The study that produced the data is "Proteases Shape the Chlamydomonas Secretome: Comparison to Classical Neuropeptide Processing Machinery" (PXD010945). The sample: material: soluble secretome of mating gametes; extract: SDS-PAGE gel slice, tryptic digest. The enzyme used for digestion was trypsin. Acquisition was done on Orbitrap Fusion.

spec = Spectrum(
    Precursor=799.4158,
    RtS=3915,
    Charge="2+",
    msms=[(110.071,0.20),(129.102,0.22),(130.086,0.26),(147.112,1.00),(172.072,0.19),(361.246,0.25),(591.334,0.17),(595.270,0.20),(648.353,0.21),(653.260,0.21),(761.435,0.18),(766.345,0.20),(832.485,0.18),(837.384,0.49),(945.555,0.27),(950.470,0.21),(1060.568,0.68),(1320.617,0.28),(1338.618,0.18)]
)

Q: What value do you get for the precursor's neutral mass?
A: 1596.817 Da; that is (m/z − 1.00728) times 2.

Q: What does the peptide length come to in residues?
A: The peptide is 16 residues long.

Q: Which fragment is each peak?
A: 147.112 is y1; 361.246 is y3; 591.334 is y5; 648.353 is y6; 761.435 is y7; 832.485 is y8; 945.555 is y9; 1060.568 is y10; 172.072 is b2; 653.260 is b7; 766.345 is b8; 837.384 is b9; 950.470 is b10; 1338.618 is b14; 129.102 is y1-H2O; 130.086 is y1-NH3; 1320.617 is b14-H2O; 110.071 is immonium H

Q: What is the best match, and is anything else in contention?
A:
- GNAGTHDLALGTETIK, confident